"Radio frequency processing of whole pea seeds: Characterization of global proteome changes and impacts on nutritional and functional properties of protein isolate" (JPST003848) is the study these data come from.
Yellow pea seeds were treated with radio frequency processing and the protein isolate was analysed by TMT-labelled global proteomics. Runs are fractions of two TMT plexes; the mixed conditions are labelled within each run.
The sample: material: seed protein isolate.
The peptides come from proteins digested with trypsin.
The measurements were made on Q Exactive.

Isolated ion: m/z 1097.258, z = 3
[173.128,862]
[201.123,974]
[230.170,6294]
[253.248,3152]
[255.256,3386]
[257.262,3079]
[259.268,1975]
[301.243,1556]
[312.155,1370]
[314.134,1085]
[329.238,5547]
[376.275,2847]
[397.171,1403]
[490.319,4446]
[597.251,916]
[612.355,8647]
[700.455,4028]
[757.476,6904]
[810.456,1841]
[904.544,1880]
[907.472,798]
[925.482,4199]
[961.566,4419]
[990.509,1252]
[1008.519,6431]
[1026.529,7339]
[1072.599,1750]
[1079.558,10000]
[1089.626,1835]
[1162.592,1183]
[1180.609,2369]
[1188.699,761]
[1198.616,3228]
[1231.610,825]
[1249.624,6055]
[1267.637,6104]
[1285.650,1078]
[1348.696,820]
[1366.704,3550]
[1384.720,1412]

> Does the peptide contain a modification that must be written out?
Yes. Modification entry: a TMT 6/10/11-plex tag on the N-terminus and a TMT 6/10/11-plex tag on K28.

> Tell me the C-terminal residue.
Lysine [K].

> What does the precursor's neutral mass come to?
From (m/z − 1.00728) × 3 we get 3288.752 Da.

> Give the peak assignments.
376.28 is y1 +K(+229.16), 490.32 is y2 +N, 700.46 is y4 +PI, 757.48 is y5 +G, 904.54 is y6 +F, 961.57 is y7 +G, 1089.63 is y8 +Q, 1188.70 is y9 +V, 329.24 is b1 +(+229.16)-V, 612.36 is b4 +PGE, 810.46 is b6 +PT, 925.48 is b7 +D, 1026.53 is b8 +T, 1198.62 is b10 +AT, 1285.65 is b11 +S, 1384.72 is b12 +V, 1072.60 is y8-NH3, 907.47 is b7-H2O, 1008.52 is b8-H2O, 1079.56 is b9-H2O, 1180.61 is b10-H2O, 1267.64 is b11-H2O, 1366.70 is b12-H2O, 301.24 is a1, 173.13 is internal-TV-CO, 201.12 is internal-TV, 314.13 is internal-PTD, 597.25 is internal-PGEPTD, 230.17 is tag ion

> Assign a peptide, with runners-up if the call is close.
  (+229.16)-VPGEPTDTATSVVETVTSTVQGFGPINK(+229.16) (0.99)

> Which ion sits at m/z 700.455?
mz=700.455; ion=y4; description=the last 4 residues (PINK), charge 1+

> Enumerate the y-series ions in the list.
y1, y2, y4, y5, y6, y7, y8 and y9.

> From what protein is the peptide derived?
Oil body-associated protein 1A (KIW84_052913, A0A9D4WRN6, Pisum sativum), residues 10 to 37.